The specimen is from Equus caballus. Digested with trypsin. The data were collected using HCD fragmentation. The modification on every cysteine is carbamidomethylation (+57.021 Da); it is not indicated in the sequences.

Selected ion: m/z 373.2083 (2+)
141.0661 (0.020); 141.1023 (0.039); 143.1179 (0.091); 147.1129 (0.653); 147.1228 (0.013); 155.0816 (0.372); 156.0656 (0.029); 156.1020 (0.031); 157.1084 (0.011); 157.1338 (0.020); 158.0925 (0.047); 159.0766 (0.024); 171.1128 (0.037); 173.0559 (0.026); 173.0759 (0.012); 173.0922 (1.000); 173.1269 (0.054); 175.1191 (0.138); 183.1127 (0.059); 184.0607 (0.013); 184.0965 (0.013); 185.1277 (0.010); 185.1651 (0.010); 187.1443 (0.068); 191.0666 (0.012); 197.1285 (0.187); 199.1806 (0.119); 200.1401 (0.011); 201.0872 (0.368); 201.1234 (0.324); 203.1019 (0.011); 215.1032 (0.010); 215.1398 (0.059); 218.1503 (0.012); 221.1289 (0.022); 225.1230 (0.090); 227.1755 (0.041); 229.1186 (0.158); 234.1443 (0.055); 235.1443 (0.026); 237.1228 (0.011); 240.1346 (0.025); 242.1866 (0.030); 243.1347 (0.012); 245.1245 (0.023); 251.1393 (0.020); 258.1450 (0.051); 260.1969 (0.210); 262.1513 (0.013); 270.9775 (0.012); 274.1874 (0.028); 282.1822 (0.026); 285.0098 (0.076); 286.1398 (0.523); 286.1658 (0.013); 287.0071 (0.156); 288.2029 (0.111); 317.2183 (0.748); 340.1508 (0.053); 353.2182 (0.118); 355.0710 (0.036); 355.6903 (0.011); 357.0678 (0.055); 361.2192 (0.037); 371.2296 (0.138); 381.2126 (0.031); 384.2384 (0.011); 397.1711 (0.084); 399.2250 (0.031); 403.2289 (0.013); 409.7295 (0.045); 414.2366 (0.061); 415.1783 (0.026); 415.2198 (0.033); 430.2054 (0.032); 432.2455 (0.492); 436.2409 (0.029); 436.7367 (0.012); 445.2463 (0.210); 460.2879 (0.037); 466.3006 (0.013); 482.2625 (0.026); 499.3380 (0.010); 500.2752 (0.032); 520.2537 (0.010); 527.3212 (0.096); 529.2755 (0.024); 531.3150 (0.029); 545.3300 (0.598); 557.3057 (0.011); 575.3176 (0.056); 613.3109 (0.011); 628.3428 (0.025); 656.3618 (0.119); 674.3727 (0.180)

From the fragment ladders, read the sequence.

A neutral mass of 744.402 Da follows from the precursor at m/z 373.2083 with charge 2+.

From a start of water plus a proton (19.018), the y ions read from the C-terminal end:
y1 147.1129: +128.0951 = K
y2 260.1969: +113.0840 = L/I
y3 317.2183: +57.0214 = G
y4 432.2455: +115.0272 = D
y5 545.3300: +113.0845 = L/I
y6 674.3727: +129.0427 = E
End of the y ladder to MH+: 71.04 = A

This spectrum was matched to AEIDGLK, which has a computed mass of 744.402 Da. The masses do not tell L from I, so that choice is not read from the ladders.

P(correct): 0.99
Fragment annotation:
mz,ion
173.0922,a2
317.2183,y3
147.1129,y1
545.3300,y5
286.1398,internal IDG
432.2455,y4
201.0872,b2
201.1234,internal ID-CO
260.1969,y2
674.3727,y6
229.1186,internal ID
656.3618,y6-H2O
527.3212,y5-H2O
143.1179,internal GL-CO
225.1230,internal EI-H2O
414.2366,y4-H2O
215.1398,internal EI-CO
171.1128,internal GL
415.2198,y4-NH3
399.2250,internal IDGL
242.1866,y2-H2O
173.0559,internal DG
243.1347,internal EI